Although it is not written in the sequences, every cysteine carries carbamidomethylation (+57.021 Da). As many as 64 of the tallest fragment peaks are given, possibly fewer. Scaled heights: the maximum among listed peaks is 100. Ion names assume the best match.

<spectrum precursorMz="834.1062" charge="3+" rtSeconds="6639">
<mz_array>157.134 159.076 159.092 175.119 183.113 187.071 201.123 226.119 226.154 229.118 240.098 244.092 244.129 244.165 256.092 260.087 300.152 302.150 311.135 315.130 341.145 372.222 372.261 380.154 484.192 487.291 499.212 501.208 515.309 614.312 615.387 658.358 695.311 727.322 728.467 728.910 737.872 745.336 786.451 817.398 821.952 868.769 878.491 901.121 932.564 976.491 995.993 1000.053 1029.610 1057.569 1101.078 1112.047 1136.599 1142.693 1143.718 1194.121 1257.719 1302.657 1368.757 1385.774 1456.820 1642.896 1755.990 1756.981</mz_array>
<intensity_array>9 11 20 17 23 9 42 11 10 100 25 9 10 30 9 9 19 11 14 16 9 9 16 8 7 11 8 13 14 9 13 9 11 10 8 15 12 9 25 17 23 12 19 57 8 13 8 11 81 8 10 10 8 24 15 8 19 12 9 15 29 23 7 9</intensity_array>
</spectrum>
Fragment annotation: 244.165 = y2 +PK, 372.261 = y3 +K, 487.291 = y4 +D, 615.387 = y5 +K, 728.467 = y6 +I, 932.564 = y8 +GF, 1029.610 = y9 +P, 515.309 = y9++, 1142.693 = y10 +L, 1257.719 = y11 +D, 1385.774 = y12 +Q, 1456.820 = y13 +A, 728.910 = y13++, 1642.896 = y14 +W, 821.952 = y14++, 1755.990 = y15 +I, 878.491 = y15++, 1000.053 = y18++ +GSV, 1057.569 = y19++ +D, 1101.078 = y20++ +S, 1136.599 = y21++ +A, 1194.121 = y22++ +D, 229.118 = b2 +LD, 300.152 = b3 +A, 745.336 = b8, 226.154 = y2-H2O, 1368.757 = y12-NH3, 727.322 = b8-H2O, 201.123 = a2, 159.076 = int. AS, 187.071 = int. DA, 244.092 = int. QD, 244.129 = int. KD, 260.087 = int. SDG, 302.150 = int. PGF, 315.130 = int. AQD, 372.222 = int. KDK, 501.208 = int. WAQD, 658.358 = int. PGFIKD, 159.092 = imm. W, 1756.981 = y15 isotope
Likeliest peptide: LDASDGSVIWAQDLPGFIKDKPK
How sure: confident, 99%
Mods: none
Elemental formula: C114H178N28O35
Theoretical neutral mass: 2499.3009 Da
Error: -1.7 ppm
Backbone bonds with an ion: 18 of 22
Protein: PQQ enzyme repeat family protein (SPO2329, Q5LR03)
Residues: 332-354
Order taken from the database: G6-V8, G16-F17, P22-K23

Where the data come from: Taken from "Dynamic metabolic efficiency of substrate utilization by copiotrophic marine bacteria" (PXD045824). Species listed for the study: Alteromonas macleodii and Ruegeria pomeroyi DSS-3. Conditions of this sample: strain: DSS-3; material: cells; medium: glucose + acetate. The protein sample was treated with trypsin for digestion. What were the spectra measured on? Orbitrap Fusion.